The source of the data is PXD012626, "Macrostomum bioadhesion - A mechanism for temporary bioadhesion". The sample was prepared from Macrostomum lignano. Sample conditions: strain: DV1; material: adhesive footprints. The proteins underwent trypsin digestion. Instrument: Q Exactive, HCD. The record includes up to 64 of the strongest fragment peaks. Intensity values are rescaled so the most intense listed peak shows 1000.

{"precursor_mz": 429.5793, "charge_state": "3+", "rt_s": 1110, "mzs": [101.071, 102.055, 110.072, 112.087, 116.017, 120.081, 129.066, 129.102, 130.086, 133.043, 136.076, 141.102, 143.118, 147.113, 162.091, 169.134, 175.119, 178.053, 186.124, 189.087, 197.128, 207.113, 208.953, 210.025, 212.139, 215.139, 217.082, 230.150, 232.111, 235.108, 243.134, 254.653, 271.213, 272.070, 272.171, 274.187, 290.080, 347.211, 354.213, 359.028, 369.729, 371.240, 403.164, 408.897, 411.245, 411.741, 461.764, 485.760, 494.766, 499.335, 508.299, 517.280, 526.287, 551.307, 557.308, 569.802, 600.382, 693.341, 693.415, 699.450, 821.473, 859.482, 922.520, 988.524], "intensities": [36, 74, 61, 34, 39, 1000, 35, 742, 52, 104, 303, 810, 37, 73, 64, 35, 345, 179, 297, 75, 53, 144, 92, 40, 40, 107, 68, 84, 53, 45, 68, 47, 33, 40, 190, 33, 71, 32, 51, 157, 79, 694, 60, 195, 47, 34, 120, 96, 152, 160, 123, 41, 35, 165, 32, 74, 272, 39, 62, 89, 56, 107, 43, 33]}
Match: [Carbamidomethyl]-KIEC[Carbamidomethyl]VTKPVR
ID confidence: 0.55
Could also be: K[Carbamidomethyl]IEC[Carbamidomethyl]VTKPVR (confidence 0.30)
Observed mass: 1285.716 Da
Assignments (top candidate): 175.119 y1; 274.187 y2; 371.240 y3; 499.335 y4; 600.382 y5; 699.450 y6; 859.482 y7; 988.524 y8; 494.766 y8²⁺; 551.307 y9²⁺; 186.124 b1; 354.213 y3-NH3; 485.760 y8-H2O²⁺; 141.102 b2-H2O²⁺; 271.213 a2; 403.164 internal IEC[Carbamidomethyl]; 102.055 Imm-E; 112.087 Imm-R-NH3; 133.043 Imm-C(cam)